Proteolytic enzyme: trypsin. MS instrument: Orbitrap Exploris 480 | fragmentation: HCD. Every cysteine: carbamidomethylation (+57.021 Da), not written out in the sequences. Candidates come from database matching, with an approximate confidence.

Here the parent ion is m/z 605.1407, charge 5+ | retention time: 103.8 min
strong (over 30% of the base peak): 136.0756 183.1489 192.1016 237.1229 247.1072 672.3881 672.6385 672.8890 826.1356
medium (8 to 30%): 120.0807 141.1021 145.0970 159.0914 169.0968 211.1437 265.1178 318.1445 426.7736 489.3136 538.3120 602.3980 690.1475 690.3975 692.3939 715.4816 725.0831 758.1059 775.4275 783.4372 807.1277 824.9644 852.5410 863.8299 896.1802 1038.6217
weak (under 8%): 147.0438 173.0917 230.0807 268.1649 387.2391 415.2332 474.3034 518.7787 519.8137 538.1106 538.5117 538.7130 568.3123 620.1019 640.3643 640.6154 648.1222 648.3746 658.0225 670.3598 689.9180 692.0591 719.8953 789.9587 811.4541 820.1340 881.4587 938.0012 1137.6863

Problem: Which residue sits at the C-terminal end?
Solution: K, that is, lysine.

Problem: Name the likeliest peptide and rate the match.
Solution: YTAPLGFVVTRTHAELQVWHILSVRK
Est. probability: 0.99

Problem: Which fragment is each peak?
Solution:
  489.31 y4+
  602.40 y5+
  715.48 y6+
  852.54 y7+
  426.77 y7++
  1038.62 y8+
  519.81 y8++
  1137.69 y9+
  689.92 y11++
  789.96 y13++
  692.06 y17+++
  725.08 y18+++
  758.11 y19+++
  807.13 y20+++
  826.14 y21+++
  863.83 y22+++
  896.18 y23+++
  538.11 y23^5
  265.12 b2+
  247.11 b2-H2O+
  318.14 b3-H2O+
  237.12 a2+
  141.10 internal AP-CO
  145.10 internal TA-CO
  169.10 internal AP
  173.09 internal TA
  183.15 internal PL-CO
  211.14 internal PL
  268.16 internal PLG
  415.23 internal PLGF
  120.08 F immonium
  136.08 Y immonium
  159.09 W immonium
  538.31 y23^5 M+1
  538.51 y23^5 M+2
  538.71 y23^5 M+3
  692.39 y17+++ M+1